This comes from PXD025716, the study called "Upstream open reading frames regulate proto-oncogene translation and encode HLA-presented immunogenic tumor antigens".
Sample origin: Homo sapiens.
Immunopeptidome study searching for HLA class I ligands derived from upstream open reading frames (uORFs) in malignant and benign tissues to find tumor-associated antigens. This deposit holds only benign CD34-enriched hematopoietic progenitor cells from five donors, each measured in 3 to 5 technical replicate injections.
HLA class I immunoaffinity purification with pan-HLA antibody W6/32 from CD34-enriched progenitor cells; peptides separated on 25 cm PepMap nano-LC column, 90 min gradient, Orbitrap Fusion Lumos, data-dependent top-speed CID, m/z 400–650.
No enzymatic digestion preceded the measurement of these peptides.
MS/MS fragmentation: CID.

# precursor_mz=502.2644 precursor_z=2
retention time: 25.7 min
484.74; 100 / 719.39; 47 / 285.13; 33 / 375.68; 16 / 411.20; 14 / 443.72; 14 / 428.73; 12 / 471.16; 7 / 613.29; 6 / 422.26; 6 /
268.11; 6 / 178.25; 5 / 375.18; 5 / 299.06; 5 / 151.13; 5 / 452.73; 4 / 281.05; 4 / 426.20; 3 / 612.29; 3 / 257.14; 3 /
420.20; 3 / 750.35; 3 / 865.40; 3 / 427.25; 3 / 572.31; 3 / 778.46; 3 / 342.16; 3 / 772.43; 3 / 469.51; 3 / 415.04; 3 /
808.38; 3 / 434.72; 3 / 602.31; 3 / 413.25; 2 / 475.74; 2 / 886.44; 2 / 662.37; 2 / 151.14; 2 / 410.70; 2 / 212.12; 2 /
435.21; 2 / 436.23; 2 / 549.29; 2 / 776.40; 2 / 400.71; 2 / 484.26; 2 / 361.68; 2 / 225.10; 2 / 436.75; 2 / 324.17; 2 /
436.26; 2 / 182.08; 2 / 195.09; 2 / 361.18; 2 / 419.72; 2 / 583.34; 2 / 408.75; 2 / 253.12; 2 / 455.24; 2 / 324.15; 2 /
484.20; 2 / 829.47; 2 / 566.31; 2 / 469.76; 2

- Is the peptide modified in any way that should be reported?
  No modifications to list.

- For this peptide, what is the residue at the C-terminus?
  Valine, i.e. V.

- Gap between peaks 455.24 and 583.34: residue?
  It works out to 128.10, which fits lysine (K) (residue mass 128.09).

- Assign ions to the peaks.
  257.14	a2+
285.13	b2+
324.15	b3-H2O+
342.16	b3+
419.72	y8-H2O++
427.25	a4+
428.73	y8++
434.72	b8-H2O++
435.21	b8-NH3++
443.72	b8++
455.24	b4+
549.29	y5+
566.31	b5-NH3+
583.34	b5+
662.37	y6+
719.39	y7+
886.44	b8+

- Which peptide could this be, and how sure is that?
  1. FHGLKSTDV	99%

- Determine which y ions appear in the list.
  y5, y6, y7 and y8.

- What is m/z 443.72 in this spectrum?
  The peak at m/z 443.72 is the ion b8++, which here means the first 8 residues (FHGLKSTD), charge 2+.